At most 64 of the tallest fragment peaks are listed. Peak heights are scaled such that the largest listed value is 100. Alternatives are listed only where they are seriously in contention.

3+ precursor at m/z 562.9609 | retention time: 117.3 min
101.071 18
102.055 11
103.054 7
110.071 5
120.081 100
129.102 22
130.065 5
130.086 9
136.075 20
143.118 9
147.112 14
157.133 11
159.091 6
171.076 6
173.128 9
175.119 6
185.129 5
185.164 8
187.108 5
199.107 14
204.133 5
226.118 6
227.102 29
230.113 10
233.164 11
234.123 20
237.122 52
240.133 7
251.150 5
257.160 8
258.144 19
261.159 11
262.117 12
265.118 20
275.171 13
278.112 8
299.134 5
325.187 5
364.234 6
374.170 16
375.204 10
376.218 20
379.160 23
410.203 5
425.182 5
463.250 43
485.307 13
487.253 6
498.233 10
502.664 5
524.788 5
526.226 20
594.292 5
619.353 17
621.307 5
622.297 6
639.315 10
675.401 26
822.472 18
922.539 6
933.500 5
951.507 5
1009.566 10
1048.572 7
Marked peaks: 120.081 = imm(F) | 237.122 = a2 | 463.250 = y4 | 227.102 = internal-PE | 675.401 = y6 | 379.160 = b3 | 129.102 = y1-H2O | 265.118 = b2 | 376.218 = y3 | 234.123 = internal-NF-CO | 526.226 = b4 | 136.075 = imm(Y) | 258.144 = y2-NH3 | 822.472 = y7 | 101.071 = imm(Q) | 374.170 = internal-PEF | 199.107 = internal-PE-CO | 147.112 = y1 | 275.171 = y2 | 262.117 = internal-NF | 233.164 = internal-FL-CO | 102.055 = imm(E) | 261.159 = internal-FL | 639.315 = b5 | 230.113 = internal-TQ | 498.233 = a4 | 375.204 = internal-NFL | 130.086 = y1-NH3 | 278.112 = internal-YN | 257.160 = y2-H2O | 1048.572 = y9 | 487.253 = internal-FLPE | 621.307 = b5-H2O | 951.507 = y8 | 425.182 = internal-YNF | 187.108 = internal-VS | 933.500 = y8-H2O | 524.788 = y9²⁺
Top candidate: TYNFLPEFLVSTQK (high, 99%)
Formula: C80H119N17O23 | Monoisotopic mass: 1685.8665 Da | Bond coverage: 11 of 13 | Measured neutral mass: 1685.861 Da | Stretches of unproven order: T1-Y2, L9-V10

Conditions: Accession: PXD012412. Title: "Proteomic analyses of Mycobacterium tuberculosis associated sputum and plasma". The study covers Mycobacterium tuberculosis and Homo sapiens. Recorded for this sample: extract: FASP tryptic digest. Proteins were cut into peptides with trypsin. Instrument: Q Exactive (fragmentation by HCD).